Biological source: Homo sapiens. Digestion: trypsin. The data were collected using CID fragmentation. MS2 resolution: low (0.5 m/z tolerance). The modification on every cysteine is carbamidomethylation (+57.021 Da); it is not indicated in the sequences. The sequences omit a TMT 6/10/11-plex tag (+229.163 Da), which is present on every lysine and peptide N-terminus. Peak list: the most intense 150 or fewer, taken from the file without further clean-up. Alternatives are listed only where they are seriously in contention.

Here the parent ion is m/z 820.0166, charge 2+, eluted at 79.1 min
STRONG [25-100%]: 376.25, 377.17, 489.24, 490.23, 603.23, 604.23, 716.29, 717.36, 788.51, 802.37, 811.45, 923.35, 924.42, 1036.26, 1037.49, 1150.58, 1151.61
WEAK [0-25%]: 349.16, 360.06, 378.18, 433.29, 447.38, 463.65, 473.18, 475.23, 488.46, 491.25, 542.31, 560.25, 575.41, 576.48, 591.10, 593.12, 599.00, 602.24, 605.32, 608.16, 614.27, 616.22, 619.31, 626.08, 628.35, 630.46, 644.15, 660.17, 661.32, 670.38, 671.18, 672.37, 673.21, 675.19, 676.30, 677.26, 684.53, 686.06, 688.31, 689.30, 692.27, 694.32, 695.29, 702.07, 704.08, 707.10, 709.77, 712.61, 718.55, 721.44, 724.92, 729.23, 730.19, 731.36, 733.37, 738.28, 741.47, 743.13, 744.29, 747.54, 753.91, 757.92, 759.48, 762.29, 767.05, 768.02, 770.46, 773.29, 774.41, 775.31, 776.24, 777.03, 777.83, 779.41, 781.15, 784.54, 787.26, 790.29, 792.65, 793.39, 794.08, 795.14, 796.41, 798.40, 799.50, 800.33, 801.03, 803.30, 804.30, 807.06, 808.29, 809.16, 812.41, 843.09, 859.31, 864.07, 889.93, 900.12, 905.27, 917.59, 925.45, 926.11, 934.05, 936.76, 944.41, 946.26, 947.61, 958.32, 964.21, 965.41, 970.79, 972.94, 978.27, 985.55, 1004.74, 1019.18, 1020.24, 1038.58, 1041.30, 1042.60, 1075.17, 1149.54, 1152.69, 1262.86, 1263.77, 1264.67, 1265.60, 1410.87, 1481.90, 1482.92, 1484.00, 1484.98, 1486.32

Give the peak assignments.
a1 = 349.16, y1 = 376.25, y2 = 489.24, y8(2+) or a3 = 575.41, b3 = 603.23, y3 = 604.23, y3 iso1 = 605.32, y4 = 675.19, a4 = 688.31, b4 = 716.29, y6 = 923.35, y8 = 1149.54, b8 = 1150.58

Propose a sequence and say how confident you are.
FLLLTFADLK (secure)

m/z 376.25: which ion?
The peak at m/z 376.25 comes from y1, that is, the last residue (K), charge 1+.